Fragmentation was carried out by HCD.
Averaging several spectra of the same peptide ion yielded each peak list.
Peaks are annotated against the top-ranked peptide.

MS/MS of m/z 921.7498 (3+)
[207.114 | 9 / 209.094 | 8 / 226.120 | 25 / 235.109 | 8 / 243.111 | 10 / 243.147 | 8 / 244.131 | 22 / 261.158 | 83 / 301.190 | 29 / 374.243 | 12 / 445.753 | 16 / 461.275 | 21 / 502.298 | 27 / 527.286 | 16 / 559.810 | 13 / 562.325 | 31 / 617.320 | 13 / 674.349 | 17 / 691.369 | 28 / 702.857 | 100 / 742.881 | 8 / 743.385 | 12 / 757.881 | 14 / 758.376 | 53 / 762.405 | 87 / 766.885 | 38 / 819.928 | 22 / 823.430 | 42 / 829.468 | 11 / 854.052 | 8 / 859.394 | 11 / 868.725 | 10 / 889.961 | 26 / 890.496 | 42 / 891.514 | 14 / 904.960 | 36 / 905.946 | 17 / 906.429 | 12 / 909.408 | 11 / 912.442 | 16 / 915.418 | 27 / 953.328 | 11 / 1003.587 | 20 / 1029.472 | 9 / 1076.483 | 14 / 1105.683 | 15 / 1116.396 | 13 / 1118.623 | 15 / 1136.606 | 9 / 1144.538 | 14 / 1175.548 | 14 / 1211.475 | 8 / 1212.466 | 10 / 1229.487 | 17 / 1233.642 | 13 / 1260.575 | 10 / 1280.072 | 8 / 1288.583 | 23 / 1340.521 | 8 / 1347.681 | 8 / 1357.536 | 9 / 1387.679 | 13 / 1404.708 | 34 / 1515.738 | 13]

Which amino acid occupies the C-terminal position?
The residue is lysine (K).

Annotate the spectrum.
261.16 y2 +NK; 374.24 y3 +I; 461.28 y4 +S; 562.33 y5 +T; 691.37 y6 +E; 762.41 y7 +A; 890.50 y8 +K; 445.75 y8^2; 1003.59 y9 +L; 502.30 y9^2; 1118.62 y10 +D; 559.81 y10^2; 1233.64 y11 +D; 617.32 y11^2; 1347.68 y12 +N; 674.35 y12^2; 1404.71 y13 +G; 702.86 y13^2; 766.89 y14^2 +Q; 823.43 y15^2 +L; 904.96 y16^2 +Y; 243.11 b3 +GQG; 243.15 y2-H2O; 244.13 y2-NH3; 1387.68 y13-NH3; 1515.74 y14-NH3; 757.88 y14-H2O^2; 758.38 y14-NH3^2; 207.11 internal YA-CO; 235.11 internal YA; 891.51 y8 iso1

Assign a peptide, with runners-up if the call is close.
GQGCYASAGGCYLQGNDDLKAETSINK
Confidence in the match: 0.99

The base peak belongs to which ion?
The peak at m/z 702.857 is assigned to y13^2, which represents the last 13 residues (GNDDLKAETSINK), charge 2+.